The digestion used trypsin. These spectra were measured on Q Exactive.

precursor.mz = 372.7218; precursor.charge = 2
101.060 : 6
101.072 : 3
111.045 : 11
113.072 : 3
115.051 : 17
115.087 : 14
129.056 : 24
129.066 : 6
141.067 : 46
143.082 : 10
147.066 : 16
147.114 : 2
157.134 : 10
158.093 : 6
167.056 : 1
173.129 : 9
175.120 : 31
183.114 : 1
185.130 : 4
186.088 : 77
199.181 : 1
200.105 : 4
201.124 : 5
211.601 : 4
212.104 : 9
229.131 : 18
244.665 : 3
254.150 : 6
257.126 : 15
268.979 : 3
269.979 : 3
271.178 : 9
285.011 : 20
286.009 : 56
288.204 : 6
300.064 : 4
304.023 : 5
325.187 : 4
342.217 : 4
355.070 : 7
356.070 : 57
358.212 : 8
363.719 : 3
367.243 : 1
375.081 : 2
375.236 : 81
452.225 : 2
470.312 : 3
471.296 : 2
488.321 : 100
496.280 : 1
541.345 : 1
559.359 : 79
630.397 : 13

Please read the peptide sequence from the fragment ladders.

Precursor m/z = 372.7218, charge = 2+, neutral mass = 743.429 Da.

The y series is read from the C-terminus and starts from water plus a proton (19.018):
y1 175.120: +156.102 = R
y2 288.204: +113.084 = L/I
y3 375.236: +87.032 = S
y4 488.321: +113.085 = L/I
y5 559.359: +71.038 = A
y6 630.397: +71.038 = A
Interval from the last y ion to the full peptide (MH+): 114.04 = possibly N, or G + G

b series, read from the N-terminus, starting from a proton (1.007):
b ion 115.051: +114.044 = possibly N, or G + G
b ion 186.088: +71.037 = A
b ion 257.126: +71.038 = A

The steps fix (114.044 Da)AALSLR, where a mass stands for residues that they leave open. Leu and Ile weigh the same, so both are written L.

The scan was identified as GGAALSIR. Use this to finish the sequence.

114.044 Da is GG, whose residues add up to 114.043.
Whole peptide: calculated 743.429 Da, measured 743.429.

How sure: 0.99
What each peak is:
101.072 internal GA-CO
115.051 b2
115.087 internal AA-CO
129.066 internal GA
143.082 internal AA
157.134 internal AL-CO
158.093 a3
173.129 internal LS-CO
175.120 y1
183.114 internal LS-H2O
185.130 internal AL
186.088 b3
200.105 internal GAA
201.124 internal LS
229.131 a4
244.665 y4^2
257.126 b4
271.178 y2-NH3
288.204 y2
358.212 y3-NH3
363.719 precursor-H2O^2
375.236 y3
470.312 y4-H2O
471.296 y4-NH3
488.321 y4
541.345 y5-H2O
559.359 y5
630.397 y6